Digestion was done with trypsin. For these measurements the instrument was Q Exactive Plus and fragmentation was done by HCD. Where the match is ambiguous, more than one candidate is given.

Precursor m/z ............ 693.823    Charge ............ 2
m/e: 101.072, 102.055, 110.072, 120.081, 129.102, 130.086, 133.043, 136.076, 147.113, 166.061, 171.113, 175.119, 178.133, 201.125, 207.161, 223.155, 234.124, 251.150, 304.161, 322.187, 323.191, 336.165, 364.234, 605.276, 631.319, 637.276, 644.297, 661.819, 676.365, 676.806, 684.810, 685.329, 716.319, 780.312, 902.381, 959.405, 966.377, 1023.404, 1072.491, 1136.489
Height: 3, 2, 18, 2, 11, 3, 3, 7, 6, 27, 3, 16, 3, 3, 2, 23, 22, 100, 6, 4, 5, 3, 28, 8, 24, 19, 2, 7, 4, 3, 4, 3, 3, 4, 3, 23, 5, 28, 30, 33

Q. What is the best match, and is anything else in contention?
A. LHLGGEAEM(ox)EER
Reliability: 0.99

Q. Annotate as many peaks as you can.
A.
175.119	y1 +R
304.161	y2 +E
780.312	y6
966.377	y8 +GE
1023.404	y9 +G
1136.489	y10 +L
637.276	y11^2+ +H
251.150	b2 +LH
364.234	b3 +L
716.319	y6-64
902.381	y8-64
959.405	y9-64
1072.491	y10-64
605.276	y11-64^2+
223.155	a2
661.819	p-64^2+
684.810	p-18^2+
171.113	internal LG
102.055	imm. E
110.072	imm. H

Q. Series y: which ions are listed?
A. y1, y2, y6, y8, y9, y10 and y11.